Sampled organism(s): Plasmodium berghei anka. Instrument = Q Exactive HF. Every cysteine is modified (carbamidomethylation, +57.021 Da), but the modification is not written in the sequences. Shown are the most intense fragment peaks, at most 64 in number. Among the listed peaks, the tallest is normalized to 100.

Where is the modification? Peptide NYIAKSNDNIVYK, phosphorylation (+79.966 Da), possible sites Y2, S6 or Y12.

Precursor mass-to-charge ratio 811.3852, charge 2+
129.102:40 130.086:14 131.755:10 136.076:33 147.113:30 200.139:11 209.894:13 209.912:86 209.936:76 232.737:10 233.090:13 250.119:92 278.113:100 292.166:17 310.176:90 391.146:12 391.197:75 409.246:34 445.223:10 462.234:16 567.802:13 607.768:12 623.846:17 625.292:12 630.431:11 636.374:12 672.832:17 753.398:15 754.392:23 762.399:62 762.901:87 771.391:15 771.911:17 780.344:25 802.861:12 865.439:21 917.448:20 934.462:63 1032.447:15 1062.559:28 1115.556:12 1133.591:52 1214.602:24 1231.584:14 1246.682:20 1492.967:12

The evidence from b2 at 278.113, b3 at 391.197 and y11^2 at 672.832 fits S6 and not Y2. Evidence: y2 at 310.176, y3 at 409.246 and y7 at 865.439. Fits S6. Does not fit Y12. The residue carrying it is S6: NYIAKS(+79.97)NDNIVYK.

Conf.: 0.99
Peak labels: 129.102 [y1-H2O], 130.086 [y1-NH3], 136.076 [Y immonium], 147.113 [y1], 200.139 [int. AK], 250.119 [a2], 278.113 [b2], 292.166 [y2-H2O], 310.176 [y2], 391.197 [b3], 409.246 [y3], 462.234 [b4], 607.768 [y10-NH3^2], 623.846 [y11-H3PO4^2], 636.374 [y5], 672.832 [y11^2], 762.399 [precursor-H3PO4^2], 762.901 [precursor-H3PO4^2 13C], 802.861 [precursor-NH3^2], 865.439 [y7], 934.462 [y8-H3PO4], 1032.447 [y8], 1062.559 [y9-H3PO4], 1115.556 [b10-H3PO4], 1133.591 [y10-H3PO4], 1214.602 [b11-H3PO4], 1231.584 [y10], 1246.682 [y11-H3PO4]